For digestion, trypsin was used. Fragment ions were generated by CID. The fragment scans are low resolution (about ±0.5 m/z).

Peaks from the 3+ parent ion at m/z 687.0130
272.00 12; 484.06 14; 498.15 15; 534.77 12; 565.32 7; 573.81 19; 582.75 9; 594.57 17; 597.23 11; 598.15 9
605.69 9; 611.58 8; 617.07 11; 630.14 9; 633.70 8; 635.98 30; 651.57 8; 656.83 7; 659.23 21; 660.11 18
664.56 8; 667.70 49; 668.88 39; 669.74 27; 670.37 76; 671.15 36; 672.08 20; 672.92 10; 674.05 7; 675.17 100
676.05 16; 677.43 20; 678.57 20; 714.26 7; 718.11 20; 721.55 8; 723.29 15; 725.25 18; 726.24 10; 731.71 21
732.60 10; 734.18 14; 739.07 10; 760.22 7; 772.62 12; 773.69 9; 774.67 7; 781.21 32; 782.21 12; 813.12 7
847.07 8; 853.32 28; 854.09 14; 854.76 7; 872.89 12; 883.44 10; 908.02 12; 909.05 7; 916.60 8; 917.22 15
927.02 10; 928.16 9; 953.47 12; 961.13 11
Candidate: ILTAVVQGMNANETNNDVR
Assignment confidence: 99%
Mods: none
Molecular formula: C84H143N27O31S
Precursor error: +0.4 ppm
Explained intensity: 21%
Bonds covered: 8 of 18
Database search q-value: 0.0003
Measured neutral mass: 2058.017 Da
Annotation: 617.07 (y5), 718.11 (y6), 847.07 (y7), 961.13 (y8), 573.81 (y10^2+), 667.70 (y12^2+), 731.71 (y13^2+), 781.21 (y14^2+), 498.15 (b5), 597.23 (b6), 725.25 (b7), 726.24 (b7 13C)